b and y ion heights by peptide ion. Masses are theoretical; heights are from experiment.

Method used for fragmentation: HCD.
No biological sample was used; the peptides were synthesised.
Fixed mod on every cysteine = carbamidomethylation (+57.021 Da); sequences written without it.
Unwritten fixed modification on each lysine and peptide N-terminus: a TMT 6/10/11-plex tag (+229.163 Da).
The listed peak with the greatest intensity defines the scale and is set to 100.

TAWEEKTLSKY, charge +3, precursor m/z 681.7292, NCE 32
331.218 43 b1
402.255 26 b2
539.339 16 y2
588.334 39 b3
599.384 95 y6++
602.342 38 b6++
626.371 61 y3
652.866 33 b7++
663.905 93 y7++
709.408 60 b8++
717.377 55 b4
728.427 47 y8++
739.455 42 y4
752.924 31 b9++
821.466 79 y9++
840.503 48 y5
846.419 47 b5
856.985 100 y10++

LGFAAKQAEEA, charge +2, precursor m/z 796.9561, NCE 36
400.276 41 b2
523.842 35 b6++
547.344 36 b3
587.871 59 b7++
618.381 34 b4
623.390 42 b8++
687.911 96 b9++
689.418 24 b5
752.432 100 b10++
904.494 20 y6
975.531 20 y7
1046.568 18 y8
1193.636 17 y9

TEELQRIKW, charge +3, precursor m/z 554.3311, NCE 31
205.097 6 y1
331.218 5 b1
460.260 24 b2
493.777 27 b6++
536.845 82 y6++
550.319 8 b7++
562.355 57 y2
589.303 100 b3
601.366 31 y7++
665.888 19 y8++
675.439 44 y3
702.387 47 b4
830.446 12 b5

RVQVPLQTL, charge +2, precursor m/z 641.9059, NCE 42
132.102 23 y1
233.150 23 y2
356.737 26 b4++
361.208 4 y3
386.271 17 b1
405.263 100 b5++
461.805 36 b6++
485.340 10 b2
525.835 39 b7++
576.359 2 b8++
613.398 27 b3
712.467 26 b4
809.519 6 b5
922.604 27 b6
1050.662 8 b7